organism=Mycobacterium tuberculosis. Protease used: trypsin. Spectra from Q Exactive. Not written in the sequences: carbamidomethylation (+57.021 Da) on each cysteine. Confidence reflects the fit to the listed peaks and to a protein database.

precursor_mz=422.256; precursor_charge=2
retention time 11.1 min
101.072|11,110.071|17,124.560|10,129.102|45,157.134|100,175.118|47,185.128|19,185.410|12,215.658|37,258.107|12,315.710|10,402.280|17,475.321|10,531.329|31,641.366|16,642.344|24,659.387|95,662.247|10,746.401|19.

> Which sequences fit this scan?
AIQEVKR (98%)

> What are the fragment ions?
imm Q 101.072 | a2 157.134 | y1 175.118 | b2 185.128 | QE internal 258.107 | y3 402.280 | y4 531.329 | y5-18 641.366 | y5 659.387

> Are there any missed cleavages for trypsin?
missed=1; after K6.

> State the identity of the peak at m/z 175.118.
The peak at m/z 175.118 is assigned to y1, which represents the last residue (R), charge 1+.

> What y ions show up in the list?
y1, y3, y4 and y5.